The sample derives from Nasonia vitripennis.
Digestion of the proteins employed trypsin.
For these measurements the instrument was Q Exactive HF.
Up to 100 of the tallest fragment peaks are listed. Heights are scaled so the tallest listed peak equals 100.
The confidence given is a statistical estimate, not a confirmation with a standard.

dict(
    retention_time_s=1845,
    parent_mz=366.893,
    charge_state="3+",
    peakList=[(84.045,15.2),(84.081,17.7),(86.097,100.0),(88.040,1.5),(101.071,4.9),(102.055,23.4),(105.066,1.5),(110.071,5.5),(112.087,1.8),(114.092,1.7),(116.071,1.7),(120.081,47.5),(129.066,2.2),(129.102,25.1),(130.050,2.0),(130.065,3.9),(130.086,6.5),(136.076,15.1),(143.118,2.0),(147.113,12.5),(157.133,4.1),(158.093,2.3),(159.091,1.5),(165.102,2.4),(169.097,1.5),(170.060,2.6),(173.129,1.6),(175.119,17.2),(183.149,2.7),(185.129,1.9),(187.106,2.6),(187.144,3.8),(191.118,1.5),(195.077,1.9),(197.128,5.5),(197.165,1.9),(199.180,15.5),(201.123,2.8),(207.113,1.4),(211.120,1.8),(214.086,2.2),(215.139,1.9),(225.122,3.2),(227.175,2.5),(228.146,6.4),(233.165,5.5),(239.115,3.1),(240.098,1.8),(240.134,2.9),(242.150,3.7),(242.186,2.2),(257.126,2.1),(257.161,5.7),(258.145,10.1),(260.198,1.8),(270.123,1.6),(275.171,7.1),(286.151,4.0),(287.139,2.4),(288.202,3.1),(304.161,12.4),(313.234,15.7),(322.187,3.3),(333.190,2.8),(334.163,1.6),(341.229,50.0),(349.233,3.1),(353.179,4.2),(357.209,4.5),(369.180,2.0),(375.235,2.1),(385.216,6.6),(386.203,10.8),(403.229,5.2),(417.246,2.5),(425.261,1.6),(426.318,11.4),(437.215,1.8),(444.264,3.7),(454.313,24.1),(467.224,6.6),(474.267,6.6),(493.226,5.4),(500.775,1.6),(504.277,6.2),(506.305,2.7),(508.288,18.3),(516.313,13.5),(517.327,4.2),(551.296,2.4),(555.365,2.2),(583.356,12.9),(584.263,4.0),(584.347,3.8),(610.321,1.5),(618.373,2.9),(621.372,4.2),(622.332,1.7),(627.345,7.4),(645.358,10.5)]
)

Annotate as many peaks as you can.
Imm-E-H2O at 84.05, Imm-K-NH3 at 84.08, Imm-L/I at 86.10, Imm-Q at 101.07, Imm-E at 102.06, Imm-R-NH3 at 112.09, y1-H2O at 129.10, y1-NH3 at 130.09, y1 at 147.11, internal AL-CO at 157.13, internal AL at 185.13, internal LI-CO at 199.18, b2-NH3 at 211.12, internal LI at 227.18, b2 at 228.15, internal LQ at 242.15, internal QQ at 257.13, y2-H2O at 257.16, y2-NH3 at 258.15, y2 at 275.17, a3 at 313.23, b3 at 341.23, y3-H2O at 385.22, y3-NH3 at 386.20, y3 at 403.23, a4 at 426.32, b4 at 454.31, y4 at 516.31, a5 at 555.37, b5 at 583.36, y5-H2O at 627.35, y5 at 645.36

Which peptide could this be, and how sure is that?
RALIELQQK
P(correct): 99%